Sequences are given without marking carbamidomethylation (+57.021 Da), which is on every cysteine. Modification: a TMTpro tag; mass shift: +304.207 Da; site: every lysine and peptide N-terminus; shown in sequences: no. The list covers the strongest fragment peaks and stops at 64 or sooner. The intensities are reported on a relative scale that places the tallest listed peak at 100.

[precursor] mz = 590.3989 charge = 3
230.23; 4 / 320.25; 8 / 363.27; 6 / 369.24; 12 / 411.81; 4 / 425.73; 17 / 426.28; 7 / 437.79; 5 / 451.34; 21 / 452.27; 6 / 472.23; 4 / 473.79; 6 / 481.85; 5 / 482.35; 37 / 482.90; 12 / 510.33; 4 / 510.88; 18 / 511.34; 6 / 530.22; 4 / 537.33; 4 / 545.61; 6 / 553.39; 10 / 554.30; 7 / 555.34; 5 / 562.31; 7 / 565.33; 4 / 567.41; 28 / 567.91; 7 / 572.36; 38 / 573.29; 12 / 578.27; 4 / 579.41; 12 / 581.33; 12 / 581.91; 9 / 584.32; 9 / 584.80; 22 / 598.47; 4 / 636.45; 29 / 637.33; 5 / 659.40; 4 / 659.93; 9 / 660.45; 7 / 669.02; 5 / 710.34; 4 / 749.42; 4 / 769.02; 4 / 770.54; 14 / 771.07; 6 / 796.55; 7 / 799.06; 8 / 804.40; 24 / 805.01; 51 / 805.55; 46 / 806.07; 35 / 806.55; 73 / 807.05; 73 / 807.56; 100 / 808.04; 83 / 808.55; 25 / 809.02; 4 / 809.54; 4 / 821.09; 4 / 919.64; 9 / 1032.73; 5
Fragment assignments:
369.24  b1(2+)
425.73  b2(2+)
451.34  y1
452.27  y1+i
482.35  b3(2+)
510.88  b4(2+)
567.41  b5(2+)
579.41  y2
584.80  precursor-H2O(3+)
636.45  y3
637.33  y3+i
659.93  b7(2+)
749.42  y4
806.55  y5
919.64  y6
1032.73  y7
Best match: KLLGLGQK
Est. probability: 0.99
Elemental formula: C63[13C]21H148N14[15N]6O19 | Error: -0.4 ppm | Cleavages seen: 7 of 7 | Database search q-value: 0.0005 | Order not shown by the fragments: none

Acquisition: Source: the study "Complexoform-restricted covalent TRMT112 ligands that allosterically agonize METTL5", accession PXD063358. Sample species: Homo sapiens. Conditions of this sample: strain: Ramos; material: cells; extract: streptavidin enrichment of probe-labelled proteins (protein-directed ABPP); method: TMT multiplex, MS3, Orbitrap; multiplexed conditions: DMSO or competitors FWG-1A, FWG-1B, FWG-2A, FWG-2B (50 µM, 3 h) followed by alkyne probes FWG-3A, FWG-3B, FWG-4A, FWG-4B (10 µM, 1 h); fraction: 02. Cleavage enzyme: trypsin. Peptides were fragmented with CID. Fragments were measured at unit resolution, so match them within 0.5 m/z.